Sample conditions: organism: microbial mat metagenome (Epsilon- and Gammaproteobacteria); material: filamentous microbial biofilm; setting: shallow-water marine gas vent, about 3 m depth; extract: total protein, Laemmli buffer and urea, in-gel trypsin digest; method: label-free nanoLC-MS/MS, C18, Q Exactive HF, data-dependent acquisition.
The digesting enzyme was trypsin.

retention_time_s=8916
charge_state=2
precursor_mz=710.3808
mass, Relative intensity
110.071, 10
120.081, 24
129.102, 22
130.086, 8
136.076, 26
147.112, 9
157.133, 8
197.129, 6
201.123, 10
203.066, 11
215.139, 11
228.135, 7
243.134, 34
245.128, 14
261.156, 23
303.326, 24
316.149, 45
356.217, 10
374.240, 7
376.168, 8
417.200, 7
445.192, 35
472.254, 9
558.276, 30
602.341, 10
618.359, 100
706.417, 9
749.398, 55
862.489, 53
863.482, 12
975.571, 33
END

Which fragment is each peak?
147.112	y1
261.156	y2
374.240	y3
618.359	y5
749.398	y6
862.489	y7
975.571	y8
203.066	b2
316.149	b3
445.192	b4
558.276	b5
129.102	y1-H2O
130.086	y1-NH3
417.200	a4
215.139	internal-LE-CO
228.135	internal-LN
243.134	internal-LE
245.128	internal-PF
356.217	internal-LEI
376.168	internal-MPF
472.254	internal-PFLN
120.081	F immonium

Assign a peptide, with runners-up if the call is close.
SDLEILMPFLNK
Confidence: very strong
Close rivals: none found